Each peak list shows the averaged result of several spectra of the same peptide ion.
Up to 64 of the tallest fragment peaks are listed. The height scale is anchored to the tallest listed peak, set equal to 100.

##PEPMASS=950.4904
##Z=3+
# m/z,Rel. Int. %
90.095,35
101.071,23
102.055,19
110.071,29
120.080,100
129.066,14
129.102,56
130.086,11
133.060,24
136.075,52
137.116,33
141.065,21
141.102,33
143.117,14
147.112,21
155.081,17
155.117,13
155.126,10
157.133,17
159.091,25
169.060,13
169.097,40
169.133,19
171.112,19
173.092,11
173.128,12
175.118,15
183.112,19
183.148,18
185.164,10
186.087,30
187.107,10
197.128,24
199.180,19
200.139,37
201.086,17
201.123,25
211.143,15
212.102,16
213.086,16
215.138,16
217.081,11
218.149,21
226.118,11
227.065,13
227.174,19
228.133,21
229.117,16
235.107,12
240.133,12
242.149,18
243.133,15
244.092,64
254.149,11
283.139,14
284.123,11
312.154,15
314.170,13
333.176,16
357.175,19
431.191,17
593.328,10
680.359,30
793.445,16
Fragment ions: 147.112 (y1+) | 218.149 (y2+) | 333.176 (y3+) | 593.328 (y5+) | 680.359 (y6+) | 793.445 (y7+) | 186.087 (b2+) | 283.139 (b3+) | 129.102 (y1-H2O+) | 130.086 (y1-NH3+) | 200.139 (y2-H2O+) | 201.123 (y2-NH3+) | 169.060 (b2-NH3+) | 314.170 (int EAL) | 431.191 (int PAFD) | 101.071 (imm Q) | 102.055 (imm E) | 120.080 (imm F)
Top hit: ANPAFDTEKAIQELGTGEALISFLDAK
Certainty: 90%
Other contenders: -
PTMs: none
Formula: C127H201N31O43
Intensity explained: 34%
Cleavages seen: 8 of 26
From protein: Uncharacterized protein YjgR (yjgR, P39342)
Protein positions: 343-369
Species: Escherichia coli
Order not shown by the fragments: A1-N2, A4-L20, F23-L24

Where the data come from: Derived from Escherichia coli. The fragmentation method was HCD.